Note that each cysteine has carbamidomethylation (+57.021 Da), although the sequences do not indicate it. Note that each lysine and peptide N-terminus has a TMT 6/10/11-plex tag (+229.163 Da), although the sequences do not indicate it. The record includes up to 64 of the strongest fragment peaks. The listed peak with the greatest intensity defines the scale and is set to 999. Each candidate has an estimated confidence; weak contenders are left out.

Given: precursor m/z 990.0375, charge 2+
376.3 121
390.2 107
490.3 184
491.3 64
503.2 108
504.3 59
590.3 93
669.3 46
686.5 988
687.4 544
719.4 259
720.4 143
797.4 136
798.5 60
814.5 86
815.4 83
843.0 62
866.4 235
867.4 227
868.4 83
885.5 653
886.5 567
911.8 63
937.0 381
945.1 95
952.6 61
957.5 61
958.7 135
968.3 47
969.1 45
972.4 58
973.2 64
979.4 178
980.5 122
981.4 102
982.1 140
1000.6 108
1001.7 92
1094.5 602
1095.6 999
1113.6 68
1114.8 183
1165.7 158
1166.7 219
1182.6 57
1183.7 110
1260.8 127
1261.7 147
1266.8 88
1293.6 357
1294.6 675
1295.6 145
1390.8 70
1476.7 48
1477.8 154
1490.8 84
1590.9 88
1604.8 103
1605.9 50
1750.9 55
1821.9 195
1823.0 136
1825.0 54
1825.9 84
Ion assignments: 376.3 = y1 +K; 490.3 = y2 +N; 686.5 = y4 +PV; 814.5 = y5 +Q; 885.5 = y6 +A; 1000.6 = y7 +D; 1113.6 = y8 +L; 1260.8 = y9 +F; 1476.7 = y11 +SE; 390.2 = b1 +C; 503.2 = b2 +L; 590.3 = b3 +S; 719.4 = b4 +E; 866.4 = b5 +F; 979.4 = b6 +L; 1094.5 = b7 +D; 1165.7 = b8 +A; 1293.6 = b9 +Q; 1390.8 = b10 +P; 797.4 = y5-NH3; 1095.6 = y8-H2O; 491.3 = y2 iso1; 687.4 = y4 iso1; 720.4 = b4 iso1; 798.5 = y5-NH3 iso1; 980.5 = b6 iso1
Potential peptides:
1. CLSEFLDAQPVNK [99%]
Theoretical neutral mass: 1978.0599 Da
Precursor error: +0.3 ppm
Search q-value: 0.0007
Protein match: Hexokinase-3 (HK3, P52790)
Position in protein: 146-158
Species: Homo sapiens
Precursor neutral mass: 1978.060 Da
Cleavage: one end was not made by the enzyme
Order not shown by the fragments: none

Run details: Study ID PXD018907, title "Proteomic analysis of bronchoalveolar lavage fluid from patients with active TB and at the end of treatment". Biological source: Homo sapiens. Experimental condition: material: bronchoalveolar lavage fluid supernatant; mixed groups: active TB pretreatment and end of treatment in one TMT set; extract: albumin and IgG depleted, C18 StageTip fractionated peptides; fraction: fraction 6. Digestion enzyme: trypsin. Fragmentation by CID; spectra measured on Orbitrap Fusion Lumos. Fragment m/z values are accurate only to about 0.5.